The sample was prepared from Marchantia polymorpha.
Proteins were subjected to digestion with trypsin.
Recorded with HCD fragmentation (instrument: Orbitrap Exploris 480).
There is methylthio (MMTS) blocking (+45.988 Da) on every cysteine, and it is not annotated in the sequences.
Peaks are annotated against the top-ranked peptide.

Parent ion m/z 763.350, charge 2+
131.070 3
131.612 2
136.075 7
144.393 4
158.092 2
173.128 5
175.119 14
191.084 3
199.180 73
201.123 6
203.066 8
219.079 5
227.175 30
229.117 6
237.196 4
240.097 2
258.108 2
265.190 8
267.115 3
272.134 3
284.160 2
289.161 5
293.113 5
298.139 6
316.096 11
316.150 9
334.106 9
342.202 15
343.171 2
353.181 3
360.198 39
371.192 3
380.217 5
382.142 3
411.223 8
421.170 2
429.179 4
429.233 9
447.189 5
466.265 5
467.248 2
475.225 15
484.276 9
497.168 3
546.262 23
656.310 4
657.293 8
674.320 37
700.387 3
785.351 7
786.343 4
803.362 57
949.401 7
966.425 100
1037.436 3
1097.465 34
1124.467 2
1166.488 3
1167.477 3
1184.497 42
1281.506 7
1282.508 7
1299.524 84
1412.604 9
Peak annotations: 175.119 -> y1, 289.161 -> y2, 360.198 -> y3, 475.225 -> y4, 546.262 -> y5, 674.320 -> y6, 803.362 -> y7, 966.425 -> y8, 1097.465 -> y9, 1184.497 -> y10, 1299.524 -> y11, 1412.604 -> y12, 227.175 -> b2, 342.202 -> b3, 429.233 -> b4, 158.092 -> y1-NH3, 272.134 -> y2-NH3, 343.171 -> y3-NH3, 656.310 -> y6-H2O, 657.293 -> y6-NH3, 785.351 -> y7-H2O, 786.343 -> y7-NH3, 949.401 -> y8-NH3, 1167.477 -> y10-NH3, 1281.506 -> y11-H2O, 1282.508 -> y11-NH3, 411.223 -> b4-H2O, 199.180 -> a2, 191.084 -> internal SM-CO, 201.123 -> internal LD-CO, 203.066 -> internal DS, 219.079 -> internal SM, 229.117 -> internal LD, 240.097 -> internal EQ-H2O, 258.108 -> internal EQ, 293.113 -> internal YE, 298.139 -> internal LDS-H2O, 316.096 -> internal DSM-H2O, 316.150 -> internal LDS, 334.106 -> internal DSM, 382.142 -> internal SMY, 421.170 -> internal YEQ, 447.189 -> internal LDSM, 497.168 -> internal DSMY, 136.075 -> immonium Y
Best candidate: LLDSMYEQADANR (99%)
Modified residues: none | Molecular formula: C63H100N18O24S | Calculated mass: 1524.6879 Da | Explained intensity: 91% | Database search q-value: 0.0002 | Measured neutral mass: 1524.685 Da | Peptide ends: one end was not made by the enzyme